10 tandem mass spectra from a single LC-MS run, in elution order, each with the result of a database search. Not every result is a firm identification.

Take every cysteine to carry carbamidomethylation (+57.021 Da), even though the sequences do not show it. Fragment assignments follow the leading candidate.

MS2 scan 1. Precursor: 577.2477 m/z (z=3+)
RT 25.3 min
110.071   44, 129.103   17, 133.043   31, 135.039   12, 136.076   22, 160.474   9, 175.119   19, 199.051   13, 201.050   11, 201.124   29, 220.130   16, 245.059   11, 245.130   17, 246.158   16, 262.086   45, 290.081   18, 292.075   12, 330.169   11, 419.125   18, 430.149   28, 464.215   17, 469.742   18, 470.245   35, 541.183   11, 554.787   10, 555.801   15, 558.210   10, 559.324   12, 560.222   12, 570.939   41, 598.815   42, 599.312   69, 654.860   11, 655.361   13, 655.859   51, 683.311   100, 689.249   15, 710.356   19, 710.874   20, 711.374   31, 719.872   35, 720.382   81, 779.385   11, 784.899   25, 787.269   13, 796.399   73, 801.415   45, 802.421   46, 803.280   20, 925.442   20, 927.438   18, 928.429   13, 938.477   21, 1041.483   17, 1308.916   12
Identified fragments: b6 = 683.31; b7 = 796.40; imm H = 110.07; imm C(cam) = 133.04; y3 = 430.15; y6 = 803.28; b8 = 927.44; b9 = 1041.48; b8^2 = 464.22; y5 = 689.25; y4-NH3 = 541.18; y4 = 558.21
Candidates:
1. NARPEDLMNMQHCN 90%
Cleavages seen: 6 of 13
Observed mass: 1728.721 Da
Specificity: one end was not made by the enzyme

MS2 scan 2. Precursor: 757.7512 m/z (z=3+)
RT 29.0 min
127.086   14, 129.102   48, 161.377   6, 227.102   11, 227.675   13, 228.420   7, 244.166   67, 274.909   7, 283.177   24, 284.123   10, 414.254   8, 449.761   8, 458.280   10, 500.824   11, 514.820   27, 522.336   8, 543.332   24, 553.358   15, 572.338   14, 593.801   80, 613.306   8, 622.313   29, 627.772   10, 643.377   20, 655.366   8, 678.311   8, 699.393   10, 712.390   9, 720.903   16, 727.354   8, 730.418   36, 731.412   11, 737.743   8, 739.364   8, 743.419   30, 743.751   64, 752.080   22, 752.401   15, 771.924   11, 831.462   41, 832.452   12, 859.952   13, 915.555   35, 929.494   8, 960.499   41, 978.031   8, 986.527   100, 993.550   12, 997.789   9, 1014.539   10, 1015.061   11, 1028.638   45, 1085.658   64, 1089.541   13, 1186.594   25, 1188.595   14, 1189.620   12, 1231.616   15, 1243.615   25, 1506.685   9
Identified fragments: y20^2 = 986.53; y12^2 = 593.80; y2 = 244.17; b10 = 1085.66; y1-H2O = 129.10; b9 = 1028.64; y9 = 831.46; y10 = 960.50; y8 = 730.42; b8 = 915.56; y13^2 = 622.31; b9^2 = 514.82; y12 = 1186.59; y13 = 1243.62; b2-NH3 = 283.18; b10^2 = 543.33; precursor-NH3^3 = 752.08; y7 = 643.38; b13^2 = 720.90; b4 = 553.36; y6 = 572.34; y11 = 1089.54; y18^2 = 859.95; PE internal = 227.10; b8^2 = 458.28; b20^2 = 1014.54; GPE internal = 284.12; y8-H2O = 712.39; y13-H2O^2 = 613.31; b18^2 = 929.49; b8-NH3^2 = 449.76
Candidates:
1. KK[Carbamyl]PRPPPALGPEETSASAGLPK 75%
2. K[Carbamyl]KPRPPPALGPEETSASAGLPK 15%
Positional isomers that this scan does not fully resolve.
Observed mass: 2270.232 Da

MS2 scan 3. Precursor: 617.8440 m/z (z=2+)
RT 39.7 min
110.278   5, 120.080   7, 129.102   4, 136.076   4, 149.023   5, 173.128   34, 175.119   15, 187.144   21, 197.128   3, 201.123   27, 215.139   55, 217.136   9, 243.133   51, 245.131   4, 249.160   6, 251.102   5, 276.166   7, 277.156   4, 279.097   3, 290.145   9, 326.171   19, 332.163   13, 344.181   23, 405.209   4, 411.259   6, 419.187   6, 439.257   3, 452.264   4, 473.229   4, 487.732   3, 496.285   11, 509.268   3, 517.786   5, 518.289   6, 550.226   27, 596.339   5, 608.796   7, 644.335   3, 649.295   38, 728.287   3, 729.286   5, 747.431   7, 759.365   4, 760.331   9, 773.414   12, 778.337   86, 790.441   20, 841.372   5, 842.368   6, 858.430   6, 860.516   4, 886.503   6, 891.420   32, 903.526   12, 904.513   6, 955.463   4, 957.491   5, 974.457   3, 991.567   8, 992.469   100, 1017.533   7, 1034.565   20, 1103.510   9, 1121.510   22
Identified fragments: a2 = 173.13; b2 = 201.12; TIE internal = 344.18; y8 = 1034.57; y6 = 790.44; TIE-H2O internal = 326.17; y1 = 175.12; b3 = 332.16; y6-NH3 = 773.41; y7 = 903.53; y8-NH3 = 1017.53; y2 = 276.17; y4 = 518.29; y7-NH3 = 886.50; y8^2 = 517.79; y7^2 = 452.26; y3 = 405.21; y8-NH3^2 = 509.27
Candidates:
1. TVMIK[Carbamyl]TIETR 40%
2. anything else 60%
Observed mass: 1233.673 Da

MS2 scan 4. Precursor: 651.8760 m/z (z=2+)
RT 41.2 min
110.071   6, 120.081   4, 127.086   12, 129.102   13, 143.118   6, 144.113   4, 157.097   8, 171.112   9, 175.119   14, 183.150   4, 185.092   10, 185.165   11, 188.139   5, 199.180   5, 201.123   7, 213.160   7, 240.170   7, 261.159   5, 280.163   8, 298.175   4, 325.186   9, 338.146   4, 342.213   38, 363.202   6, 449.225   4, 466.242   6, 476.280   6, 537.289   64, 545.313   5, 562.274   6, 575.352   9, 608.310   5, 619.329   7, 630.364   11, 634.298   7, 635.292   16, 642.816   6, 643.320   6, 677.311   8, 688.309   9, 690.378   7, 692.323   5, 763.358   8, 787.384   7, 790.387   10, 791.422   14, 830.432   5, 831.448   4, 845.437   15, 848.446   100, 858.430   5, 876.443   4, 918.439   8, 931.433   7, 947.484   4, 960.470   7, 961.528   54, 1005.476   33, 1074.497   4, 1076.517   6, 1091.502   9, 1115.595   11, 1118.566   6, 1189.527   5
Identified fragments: y8 = 848.45; y9 = 961.53; b3 = 342.21; y7 = 791.42; y1 = 175.12; y10-NH3 = 1115.60; VL-CO internal = 185.17; y5 = 575.35; b2 = 171.11; b3-NH3 = 325.19; y6 = 690.38; VL internal = 213.16; LS internal = 201.12; a2 = 143.12; y4 = 476.28; y3 = 363.20; y8-H2O = 830.43
Candidates:
1. VAK[Carbamyl]IGTDVLSTR 85%
2. anything else 15%
Cleavages seen: 9 of 11
Observed mass: 1301.737 Da

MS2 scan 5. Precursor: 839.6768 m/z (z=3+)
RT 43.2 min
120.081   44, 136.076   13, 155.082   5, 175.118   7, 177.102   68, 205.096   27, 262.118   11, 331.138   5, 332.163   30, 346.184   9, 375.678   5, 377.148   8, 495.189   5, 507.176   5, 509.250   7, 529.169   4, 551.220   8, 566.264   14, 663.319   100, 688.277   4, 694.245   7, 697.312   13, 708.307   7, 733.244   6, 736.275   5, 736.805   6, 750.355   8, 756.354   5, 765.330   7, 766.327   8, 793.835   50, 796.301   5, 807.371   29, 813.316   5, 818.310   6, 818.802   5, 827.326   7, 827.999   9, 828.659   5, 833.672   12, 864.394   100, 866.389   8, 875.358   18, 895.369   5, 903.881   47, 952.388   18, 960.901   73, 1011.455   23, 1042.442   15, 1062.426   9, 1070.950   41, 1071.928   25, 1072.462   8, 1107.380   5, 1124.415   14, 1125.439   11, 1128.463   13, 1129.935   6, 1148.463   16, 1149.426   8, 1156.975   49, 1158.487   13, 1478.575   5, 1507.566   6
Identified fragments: no ion series assigned
Candidates: unassigned
Observed mass: 2516.009 Da

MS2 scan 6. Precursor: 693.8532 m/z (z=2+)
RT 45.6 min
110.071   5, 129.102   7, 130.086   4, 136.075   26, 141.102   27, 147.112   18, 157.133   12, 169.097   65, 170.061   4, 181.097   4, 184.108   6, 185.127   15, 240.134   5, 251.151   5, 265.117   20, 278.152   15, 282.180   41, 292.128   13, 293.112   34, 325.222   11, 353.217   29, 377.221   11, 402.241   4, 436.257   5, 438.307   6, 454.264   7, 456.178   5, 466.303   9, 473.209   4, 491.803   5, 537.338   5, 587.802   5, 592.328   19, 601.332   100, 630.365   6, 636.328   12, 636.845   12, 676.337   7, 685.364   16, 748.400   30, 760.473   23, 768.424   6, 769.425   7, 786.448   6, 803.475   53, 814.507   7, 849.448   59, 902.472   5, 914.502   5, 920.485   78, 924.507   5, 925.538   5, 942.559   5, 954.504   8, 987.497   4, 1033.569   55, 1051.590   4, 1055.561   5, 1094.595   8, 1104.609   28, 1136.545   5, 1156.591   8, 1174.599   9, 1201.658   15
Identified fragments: y7 = 803.48; b2 = 293.11; imm Y = 136.08; a2 = 265.12; y1 = 147.11; y9 = 1094.60; y1-H2O = 129.10; y7-NH3 = 786.45; y8-NH3 = 914.50; b3 = 456.18; y1-NH3 = 130.09; y7^2 = 402.24
Candidates:
1. YEYQPFAGK[Carbamyl]IK 40%
2. anything else 60%
Observed mass: 1385.692 Da

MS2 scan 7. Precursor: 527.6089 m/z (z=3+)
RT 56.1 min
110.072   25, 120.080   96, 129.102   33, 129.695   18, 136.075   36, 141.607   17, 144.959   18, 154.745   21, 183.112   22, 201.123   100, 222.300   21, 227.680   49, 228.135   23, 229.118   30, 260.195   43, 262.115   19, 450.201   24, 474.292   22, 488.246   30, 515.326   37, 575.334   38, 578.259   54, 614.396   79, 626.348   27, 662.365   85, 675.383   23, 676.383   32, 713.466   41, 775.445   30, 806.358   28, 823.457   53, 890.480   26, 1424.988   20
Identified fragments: y6 = 662.37; b4 = 578.26; y2 = 260.20; y5 = 575.33; imm Y = 136.08; y1-H2O = 129.10; y7 = 775.45; b6 = 806.36; y8 = 890.48; b3 = 450.20; y4 = 474.29
Candidates:
1. YDK[Carbamyl]QIDLSTVDLK 65%
2. [Carbamyl]-YDKQIDLSTVDLK 25%
Positional isomers that this scan does not fully resolve.
Observed mass: 1579.805 Da

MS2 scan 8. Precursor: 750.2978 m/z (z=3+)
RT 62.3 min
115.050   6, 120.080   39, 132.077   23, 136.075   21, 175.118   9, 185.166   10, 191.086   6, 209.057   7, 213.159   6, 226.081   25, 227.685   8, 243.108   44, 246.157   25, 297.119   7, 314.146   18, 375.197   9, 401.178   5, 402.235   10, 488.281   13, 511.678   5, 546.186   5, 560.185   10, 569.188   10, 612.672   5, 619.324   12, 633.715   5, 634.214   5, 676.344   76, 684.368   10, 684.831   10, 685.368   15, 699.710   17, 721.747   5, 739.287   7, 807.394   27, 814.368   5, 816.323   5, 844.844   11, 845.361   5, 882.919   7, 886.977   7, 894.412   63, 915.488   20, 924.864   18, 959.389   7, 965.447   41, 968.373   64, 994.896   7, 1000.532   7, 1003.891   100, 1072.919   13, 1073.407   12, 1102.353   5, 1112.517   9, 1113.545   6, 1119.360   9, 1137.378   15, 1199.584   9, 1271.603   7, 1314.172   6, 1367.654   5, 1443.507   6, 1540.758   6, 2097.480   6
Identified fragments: no ion series assigned
Candidates: no peptide assigned
Observed mass: 2247.872 Da

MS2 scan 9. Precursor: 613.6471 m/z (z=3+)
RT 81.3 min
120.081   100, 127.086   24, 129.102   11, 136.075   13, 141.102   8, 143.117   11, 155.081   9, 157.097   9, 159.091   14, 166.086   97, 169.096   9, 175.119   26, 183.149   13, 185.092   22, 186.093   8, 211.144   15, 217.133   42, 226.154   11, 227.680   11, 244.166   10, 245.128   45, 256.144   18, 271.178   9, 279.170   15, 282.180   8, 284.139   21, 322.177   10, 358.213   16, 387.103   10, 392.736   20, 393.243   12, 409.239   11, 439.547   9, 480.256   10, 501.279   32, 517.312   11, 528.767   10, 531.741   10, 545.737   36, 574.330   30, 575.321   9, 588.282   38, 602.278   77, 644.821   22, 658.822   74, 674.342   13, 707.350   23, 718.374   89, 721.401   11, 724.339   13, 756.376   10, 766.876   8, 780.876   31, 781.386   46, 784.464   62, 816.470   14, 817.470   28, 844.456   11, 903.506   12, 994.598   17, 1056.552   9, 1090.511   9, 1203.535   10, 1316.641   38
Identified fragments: imm F = 120.08; y1 = 166.09; b12^2 = 602.28; b13^2 = 658.82; b13 = 1316.64; b11^2 = 545.74; b15^2 = 780.88; a2 = 127.09; b14^2 = 707.35; IPF internal = 358.21; y2 = 279.17; b2 = 155.08
Candidates:
1. GPSSEAMHVGHLIPFIF 90%
Cleavages seen: 7 of 16
Observed mass: 1837.919 Da
Specificity: one end was not made by the enzyme

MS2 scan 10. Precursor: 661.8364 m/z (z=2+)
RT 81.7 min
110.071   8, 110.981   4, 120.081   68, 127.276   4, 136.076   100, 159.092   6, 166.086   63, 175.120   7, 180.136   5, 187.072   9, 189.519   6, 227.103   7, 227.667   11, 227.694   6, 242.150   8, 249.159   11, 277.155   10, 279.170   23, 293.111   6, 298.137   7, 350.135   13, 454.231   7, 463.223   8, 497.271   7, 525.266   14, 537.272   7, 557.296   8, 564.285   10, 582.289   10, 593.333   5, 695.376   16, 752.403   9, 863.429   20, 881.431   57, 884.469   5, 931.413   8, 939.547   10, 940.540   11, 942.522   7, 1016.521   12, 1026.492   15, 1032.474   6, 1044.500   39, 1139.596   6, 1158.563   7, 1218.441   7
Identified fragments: imm Y = 136.08; imm F = 120.08; y1 = 166.09; b10 = 881.43; b11 = 1044.50; y2 = 279.17; b10-H2O = 863.43; b8 = 695.38; b11-H2O = 1026.49; b6 = 525.27; GEY internal = 350.14; YL-CO internal = 249.16; b7-H2O = 564.29; b7 = 582.29; YL internal = 277.16; b9 = 752.40; GE internal = 187.07; AGL internal = 242.15; b5 = 454.23; PE internal = 227.10; a6 = 497.27; EY internal = 293.11
Candidates:
1. LGGPEAGLGEYLF 99%
Cleavages seen: 8 of 12
Observed mass: 1321.658 Da
Specificity: one end was not made by the enzyme

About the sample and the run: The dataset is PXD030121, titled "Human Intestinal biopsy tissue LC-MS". Taxonomy: Homo sapiens. Sample conditions: material: colon biopsy tissue; clinical group: severe ulcerative colitis; treatment: none (no infliximab history). The peptides come from proteins digested with trypsin. Setup: Orbitrap Exploris 480, HCD.